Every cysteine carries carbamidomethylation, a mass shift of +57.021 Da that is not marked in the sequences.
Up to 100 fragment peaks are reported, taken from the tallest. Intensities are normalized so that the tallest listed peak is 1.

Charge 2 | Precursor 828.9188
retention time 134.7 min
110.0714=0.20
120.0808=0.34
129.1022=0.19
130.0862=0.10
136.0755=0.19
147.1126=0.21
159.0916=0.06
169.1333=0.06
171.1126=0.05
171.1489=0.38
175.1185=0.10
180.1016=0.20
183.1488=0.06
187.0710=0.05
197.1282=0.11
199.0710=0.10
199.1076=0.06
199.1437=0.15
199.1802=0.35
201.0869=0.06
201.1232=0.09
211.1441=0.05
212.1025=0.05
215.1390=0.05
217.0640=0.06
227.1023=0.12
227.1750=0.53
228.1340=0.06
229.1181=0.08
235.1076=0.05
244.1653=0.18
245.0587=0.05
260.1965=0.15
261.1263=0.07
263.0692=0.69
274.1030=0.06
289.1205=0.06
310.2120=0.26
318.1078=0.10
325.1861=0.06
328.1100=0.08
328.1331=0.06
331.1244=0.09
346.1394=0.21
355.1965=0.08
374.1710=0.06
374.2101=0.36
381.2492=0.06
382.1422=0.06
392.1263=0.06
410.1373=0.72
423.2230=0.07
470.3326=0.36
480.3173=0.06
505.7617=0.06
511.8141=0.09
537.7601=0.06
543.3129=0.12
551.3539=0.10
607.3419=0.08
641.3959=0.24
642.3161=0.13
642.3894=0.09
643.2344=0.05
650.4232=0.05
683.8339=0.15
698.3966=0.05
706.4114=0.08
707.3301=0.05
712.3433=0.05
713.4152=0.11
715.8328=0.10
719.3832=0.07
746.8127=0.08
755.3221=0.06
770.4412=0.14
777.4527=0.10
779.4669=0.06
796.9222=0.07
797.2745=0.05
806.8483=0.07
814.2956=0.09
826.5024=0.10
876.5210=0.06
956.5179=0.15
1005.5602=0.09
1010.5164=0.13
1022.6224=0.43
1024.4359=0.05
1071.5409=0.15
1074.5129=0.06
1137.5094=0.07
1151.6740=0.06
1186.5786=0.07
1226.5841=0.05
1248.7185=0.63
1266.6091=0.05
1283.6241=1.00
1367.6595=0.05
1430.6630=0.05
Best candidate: ILM[Oxidation]PDDWEGNPLLK
Conf.: 99%
Calculated mass: 1655.8229 Da; Precursor mass error: +0.1 ppm; Share of listed intensity explained: 36%; Bonds covered: 10 of 13; Observed mass: 1655.823 Da; Order taken from the database: G9-N10, P11-L12
What each peak is:
129.1022,y1-18
130.0862,y1-17
147.1126,y1
159.0916,imm. W
199.1802,a2
227.1750,b2
260.1965,y2
310.2120,b3-64
325.1861,int NPL
374.2101,b3
470.3326,y4
641.3959,y6
642.3161,y11^2
643.2344,int PDDWE
683.8339,y12-64^2
715.8328,y12^2
770.4412,y7
796.9222,p-64^2
956.5179,y8
1071.5409,y9
1186.5786,y10
1266.6091,y11-17
1283.6241,y11
1430.6630,y12

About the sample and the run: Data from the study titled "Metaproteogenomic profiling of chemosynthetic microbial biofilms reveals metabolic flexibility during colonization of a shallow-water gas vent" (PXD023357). Conditions of this sample: organism: microbial mat metagenome (Epsilon- and Gammaproteobacteria); material: filamentous microbial biofilm; setting: shallow-water marine gas vent, about 3 m depth; extract: total protein, Laemmli buffer and urea, in-gel trypsin digest; method: label-free nanoLC-MS/MS, C18, Q Exactive HF, data-dependent acquisition. Digest: trypsin.